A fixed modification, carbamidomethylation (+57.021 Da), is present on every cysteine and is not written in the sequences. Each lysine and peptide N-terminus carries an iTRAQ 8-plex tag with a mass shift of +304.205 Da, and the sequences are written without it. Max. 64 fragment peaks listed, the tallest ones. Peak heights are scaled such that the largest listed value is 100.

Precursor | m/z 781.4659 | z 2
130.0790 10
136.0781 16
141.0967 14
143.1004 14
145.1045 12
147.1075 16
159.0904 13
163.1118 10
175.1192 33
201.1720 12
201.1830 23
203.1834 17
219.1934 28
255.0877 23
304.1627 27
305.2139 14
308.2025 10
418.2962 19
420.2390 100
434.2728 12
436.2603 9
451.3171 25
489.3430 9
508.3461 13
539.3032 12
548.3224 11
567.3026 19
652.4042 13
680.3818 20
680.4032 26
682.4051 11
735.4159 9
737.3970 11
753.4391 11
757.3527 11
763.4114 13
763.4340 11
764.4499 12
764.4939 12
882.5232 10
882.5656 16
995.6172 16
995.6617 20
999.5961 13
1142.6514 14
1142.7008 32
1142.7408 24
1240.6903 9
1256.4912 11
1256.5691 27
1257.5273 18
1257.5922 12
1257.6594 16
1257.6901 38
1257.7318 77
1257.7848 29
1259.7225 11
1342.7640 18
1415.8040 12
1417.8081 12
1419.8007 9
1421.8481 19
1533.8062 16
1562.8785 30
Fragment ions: y1 at 175.1192, y8 at 882.5232, y9 at 995.6172, y10 at 1142.7008, b1 at 420.2390, b2 at 567.3026, b3 at 680.3818, y7-NH3 at 764.4499, b4-H2O at 763.4340, a2 at 539.3032, a3 at 652.4042
Peptide: DFLTPPLLSVR 0.90
Theoretical neutral mass: 1560.9182 Da
Mass error: -0.6 ppm
Explained intensity: 23%
Bonds covered: 4 of 10
Protein: AP-2 complex subunit alpha (AP2A1, A0ABI7ZEH1)
Taxon: Felis catus
Precursor neutral mass: 1560.917 Da
Residues the ladder does not order: T4-V10

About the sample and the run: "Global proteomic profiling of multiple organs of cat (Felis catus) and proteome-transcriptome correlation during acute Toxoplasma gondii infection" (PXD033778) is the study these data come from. Sample species: Felis catus. Recorded for this sample: time: 7 days post-infection. The proteins had been digested by trypsin. Run on TripleTOF 5600.